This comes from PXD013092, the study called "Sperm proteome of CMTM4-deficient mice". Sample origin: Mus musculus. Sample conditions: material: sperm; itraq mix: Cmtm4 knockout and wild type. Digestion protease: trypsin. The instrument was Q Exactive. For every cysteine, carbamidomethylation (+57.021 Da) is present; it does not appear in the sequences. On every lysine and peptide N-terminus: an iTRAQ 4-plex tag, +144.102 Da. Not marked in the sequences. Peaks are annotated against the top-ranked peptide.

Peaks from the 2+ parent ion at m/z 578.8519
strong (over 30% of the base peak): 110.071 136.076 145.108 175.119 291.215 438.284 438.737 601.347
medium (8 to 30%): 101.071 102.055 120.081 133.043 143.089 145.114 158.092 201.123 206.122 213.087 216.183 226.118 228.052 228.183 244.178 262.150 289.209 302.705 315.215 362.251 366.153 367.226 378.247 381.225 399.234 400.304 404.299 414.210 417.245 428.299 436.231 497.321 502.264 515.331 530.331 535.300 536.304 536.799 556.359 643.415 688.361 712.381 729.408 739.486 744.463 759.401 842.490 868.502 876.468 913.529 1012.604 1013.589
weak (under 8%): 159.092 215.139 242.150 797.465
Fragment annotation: 291.215 is y1; 438.284 is y2; 601.347 is y3; 729.408 is y4; 842.490 is y5; 913.529 is y6; 244.178 is b1; 315.215 is b2; 428.299 is b3; 556.359 is b4; 712.381 is y4-NH3; 216.183 is a1; 400.304 is a3; 101.071 is immonium Q; 120.081 is immonium F; 136.076 is immonium Y; 145.108 is intact tag
Proposed sequence: VALQYFK (very high)
Modified residues: only the fixed ones | Chemical formula: C51[13C]6H89N11[15N]2O12 | Theoretical neutral mass: 1155.6896 Da | Precursor error: -0.3 ppm | Share of listed intensity explained: 43% | Bonds covered: 6 of 6 | Precursor neutral mass: 1155.689 Da | Residues whose order the peaks leave open: none